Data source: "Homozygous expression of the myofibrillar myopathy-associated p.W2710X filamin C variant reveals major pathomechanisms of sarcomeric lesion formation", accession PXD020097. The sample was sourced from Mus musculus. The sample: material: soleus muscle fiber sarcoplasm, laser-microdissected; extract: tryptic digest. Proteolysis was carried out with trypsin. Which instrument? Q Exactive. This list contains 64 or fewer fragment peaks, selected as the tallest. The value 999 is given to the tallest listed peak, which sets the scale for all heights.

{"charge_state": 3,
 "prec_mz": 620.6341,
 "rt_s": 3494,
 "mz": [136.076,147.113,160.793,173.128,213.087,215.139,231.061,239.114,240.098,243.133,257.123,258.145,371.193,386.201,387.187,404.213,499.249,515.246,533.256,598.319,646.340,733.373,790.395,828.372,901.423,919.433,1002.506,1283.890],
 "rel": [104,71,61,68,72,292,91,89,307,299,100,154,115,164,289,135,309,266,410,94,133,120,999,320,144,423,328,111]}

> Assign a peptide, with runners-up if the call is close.
* LEQQVDDLEGSLEQEK [99%]

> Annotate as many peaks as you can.
790.395 (y7); 919.433 (y8); 533.256 (y4); 828.372 (b7); 499.249 (b4); 243.133 (b2); 215.139 (a2); 387.187 (y3-NH3); 515.246 (y4-H2O); 386.201 (y3-H2O); 258.145 (y2-H2O); 901.423 (y8-H2O); 404.213 (y3); 646.340 (y5); 733.373 (y6); 371.193 (b3); 257.123 (int(QQ)); 598.319 (b5); 231.061 (int(DD)); 147.113 (y1)

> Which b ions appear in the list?
b2, b3, b4, b5 and b7.

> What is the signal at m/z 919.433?
The signal at m/z 919.433 corresponds to y8, namely the last 8 residues (EGSLEQEK), charge 1+.

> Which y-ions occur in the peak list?
y1, y3, y4, y5, y6, y7 and y8.

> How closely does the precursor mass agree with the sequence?
The calculated m/z comes out at 620.6338, for an error of +0.5 ppm.